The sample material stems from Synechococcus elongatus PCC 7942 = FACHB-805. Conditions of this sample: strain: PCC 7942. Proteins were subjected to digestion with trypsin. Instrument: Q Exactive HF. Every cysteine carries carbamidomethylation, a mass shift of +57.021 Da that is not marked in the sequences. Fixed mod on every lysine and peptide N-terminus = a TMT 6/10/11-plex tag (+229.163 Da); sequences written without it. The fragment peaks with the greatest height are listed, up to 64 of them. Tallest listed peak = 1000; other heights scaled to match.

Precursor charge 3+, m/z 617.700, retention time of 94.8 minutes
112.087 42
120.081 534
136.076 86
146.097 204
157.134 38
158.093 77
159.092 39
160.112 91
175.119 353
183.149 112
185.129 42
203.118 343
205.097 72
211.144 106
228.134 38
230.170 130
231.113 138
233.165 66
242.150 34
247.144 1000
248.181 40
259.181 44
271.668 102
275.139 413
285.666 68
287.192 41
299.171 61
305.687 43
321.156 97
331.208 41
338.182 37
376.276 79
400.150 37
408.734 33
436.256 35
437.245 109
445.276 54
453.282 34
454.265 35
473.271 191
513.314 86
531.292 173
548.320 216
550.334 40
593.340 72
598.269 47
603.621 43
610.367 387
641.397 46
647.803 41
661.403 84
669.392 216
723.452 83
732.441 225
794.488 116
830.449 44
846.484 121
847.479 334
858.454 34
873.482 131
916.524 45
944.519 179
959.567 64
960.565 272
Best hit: GWPVFGAIALPPLQR
ID confidence: 99%
Could also be: none in contention
Monoisotopic mass: 1850.0770 Da; Matched intensity: 36%; Bonds covered: 10 of 14; Protein match: Inositol monophosphate family protein (Synpcc7942_1763, Q31MC6); Protein positions: 110-124; Protein's organism: Synechococcus elongatus
Fragment matches: 175.119 -> y1, 513.314 -> y4, 610.367 -> y5, 305.687 -> y5^2, 723.452 -> y6, 794.488 -> y7, 287.192 -> b1, 473.271 -> b2, 669.392 -> b4, 873.482 -> b6, 944.519 -> b7, 158.093 -> y1-17, 593.340 -> y5-17, 445.276 -> a2, 641.397 -> a4, 916.524 -> a7, 242.150 -> internal GAI, 436.256 -> internal PPLQ, 112.087 -> imm(R-17), 120.081 -> imm(F), 159.092 -> imm(W), 230.170 -> intact tag